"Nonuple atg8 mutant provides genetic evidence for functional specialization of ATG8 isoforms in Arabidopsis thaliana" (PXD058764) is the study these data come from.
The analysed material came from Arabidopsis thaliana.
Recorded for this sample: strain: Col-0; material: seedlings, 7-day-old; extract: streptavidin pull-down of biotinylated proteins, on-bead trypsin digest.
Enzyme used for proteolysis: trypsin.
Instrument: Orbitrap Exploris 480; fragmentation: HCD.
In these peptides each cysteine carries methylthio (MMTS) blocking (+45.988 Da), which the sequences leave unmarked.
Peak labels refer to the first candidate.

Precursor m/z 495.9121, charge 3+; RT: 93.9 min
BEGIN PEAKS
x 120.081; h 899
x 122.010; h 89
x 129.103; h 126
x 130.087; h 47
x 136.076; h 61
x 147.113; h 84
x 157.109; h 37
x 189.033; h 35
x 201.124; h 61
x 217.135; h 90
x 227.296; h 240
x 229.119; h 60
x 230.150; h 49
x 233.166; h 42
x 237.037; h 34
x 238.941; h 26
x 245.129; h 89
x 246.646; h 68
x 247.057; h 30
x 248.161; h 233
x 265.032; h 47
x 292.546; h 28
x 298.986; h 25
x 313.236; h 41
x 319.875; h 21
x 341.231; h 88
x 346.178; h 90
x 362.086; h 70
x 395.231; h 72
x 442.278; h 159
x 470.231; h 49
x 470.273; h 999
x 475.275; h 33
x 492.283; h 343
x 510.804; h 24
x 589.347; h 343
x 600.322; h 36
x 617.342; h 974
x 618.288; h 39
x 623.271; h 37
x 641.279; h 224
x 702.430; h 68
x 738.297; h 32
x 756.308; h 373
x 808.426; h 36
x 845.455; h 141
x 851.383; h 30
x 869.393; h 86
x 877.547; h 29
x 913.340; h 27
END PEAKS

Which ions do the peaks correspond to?
120.081: immonium F
129.103: y1-H2O
130.087: y1-NH3
147.113: y1
201.124: internal LD-CO
217.135: internal PF-CO
229.119: internal LD
230.150: y2-H2O
237.037: internal DC-CO
245.129: internal PF
246.646: y4++
247.057: internal CP
248.161: y2
265.032: internal DC
313.236: a3
341.231: b3
346.178: internal PFT
362.086: internal DCP
395.231: y3
442.278: a4
470.273: b4
492.283: y4
589.347: a5
600.322: b5-NH3
617.342: b5
623.271: y5-H2O
641.279: y5
738.297: y6-H2O
756.308: y6
845.455: b7
851.383: y7-H2O
869.393: y7

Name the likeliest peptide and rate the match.
RLAEFLDCPFTK
Confidence: high, 99%